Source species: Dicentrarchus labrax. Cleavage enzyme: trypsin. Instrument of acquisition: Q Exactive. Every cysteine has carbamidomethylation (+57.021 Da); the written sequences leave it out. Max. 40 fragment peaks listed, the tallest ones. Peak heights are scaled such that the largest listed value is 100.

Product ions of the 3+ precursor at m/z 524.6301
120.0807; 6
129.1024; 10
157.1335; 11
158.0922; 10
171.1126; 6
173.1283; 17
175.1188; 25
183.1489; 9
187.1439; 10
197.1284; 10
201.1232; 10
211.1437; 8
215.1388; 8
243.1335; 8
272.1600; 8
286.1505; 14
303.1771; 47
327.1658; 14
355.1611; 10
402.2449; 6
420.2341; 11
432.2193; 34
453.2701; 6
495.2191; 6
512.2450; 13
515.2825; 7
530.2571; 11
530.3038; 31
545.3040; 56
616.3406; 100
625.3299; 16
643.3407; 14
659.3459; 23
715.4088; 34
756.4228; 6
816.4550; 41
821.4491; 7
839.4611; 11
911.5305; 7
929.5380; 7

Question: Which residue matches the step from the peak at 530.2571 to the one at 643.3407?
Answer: The spacing comes out at 113.0836. That corresponds to leucine or isoleucine (L/I), residue mass 113.0841.

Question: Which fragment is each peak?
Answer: [(175.1188, "y(1) +R"), (303.1771, "y(3) +GA"), (432.2193, "y(4) +E"), (545.3040, "y(5) +L"), (616.3406, "y(6) +A"), (715.4088, "y(7) +V"), (816.4550, "y(8) +T"), (929.5380, "y(9) +L"), (530.2571, "b(6)"), (643.3407, "b(7) +L"), (756.4228, "b(8) +L"), (158.0922, "y(1)-NH3"), (286.1505, "y(3)-NH3"), (911.5305, "y(9)-H2O"), (355.1611, "b(4)-NH3"), (512.2450, "b(6)-H2O"), (625.3299, "b(7)-H2O"), (839.4611, "b(9)-H2O"), (171.1126, "int. VA"), (173.1283, "int. TV-CO"), (187.1439, "int. LT-CO"), (197.1284, "int. LT-H2O"), (201.1232, "int. TV"), (215.1388, "int. LT"), (243.1335, "int. LE"), (272.1600, "int. SAL")]

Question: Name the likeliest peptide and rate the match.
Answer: QSGVSALLTVALEGAR
Confidence: 0.99
Close rivals: none

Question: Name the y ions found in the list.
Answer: y1, y3, y4, y5, y6, y7, y8 and y9.